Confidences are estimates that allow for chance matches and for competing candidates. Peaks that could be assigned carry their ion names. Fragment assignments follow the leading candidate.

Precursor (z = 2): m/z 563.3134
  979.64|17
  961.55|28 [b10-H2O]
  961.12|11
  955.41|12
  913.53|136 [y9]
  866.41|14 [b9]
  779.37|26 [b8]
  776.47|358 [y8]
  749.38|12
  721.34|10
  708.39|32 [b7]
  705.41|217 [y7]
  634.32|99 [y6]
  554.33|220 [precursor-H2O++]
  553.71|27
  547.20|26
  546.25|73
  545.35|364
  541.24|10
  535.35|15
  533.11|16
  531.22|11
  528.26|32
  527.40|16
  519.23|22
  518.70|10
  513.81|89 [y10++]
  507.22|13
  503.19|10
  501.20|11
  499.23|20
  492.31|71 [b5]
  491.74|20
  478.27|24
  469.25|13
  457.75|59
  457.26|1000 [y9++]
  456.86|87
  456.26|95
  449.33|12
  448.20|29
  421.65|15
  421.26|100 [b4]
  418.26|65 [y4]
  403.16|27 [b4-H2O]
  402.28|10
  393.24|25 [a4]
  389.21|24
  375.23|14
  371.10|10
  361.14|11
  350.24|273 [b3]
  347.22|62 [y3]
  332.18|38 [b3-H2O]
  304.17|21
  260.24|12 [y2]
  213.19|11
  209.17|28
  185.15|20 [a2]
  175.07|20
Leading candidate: VLHAASEASIK, very strong, 99%
Modifications: none; Molecular formula: C49H84N14O16; Monoisotopic mass: 1124.6190 Da; Precursor error: -6.0 ppm; Cleavages seen: 8 of 10; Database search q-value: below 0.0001; Observed mass: 1124.612 Da

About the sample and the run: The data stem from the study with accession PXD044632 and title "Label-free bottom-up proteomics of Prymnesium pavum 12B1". The sample material stems from Prymnesium parvum. Experimental condition: strain: 12B1; material: lyophilized cell pellet; extract: tryptic peptides (urea/SDS lysate). Enzyme used for proteolysis: trypsin. For these measurements the instrument was Orbitrap Fusion and fragmentation was done by CID. Fragments were measured at unit resolution, so match them within 0.5 m/z.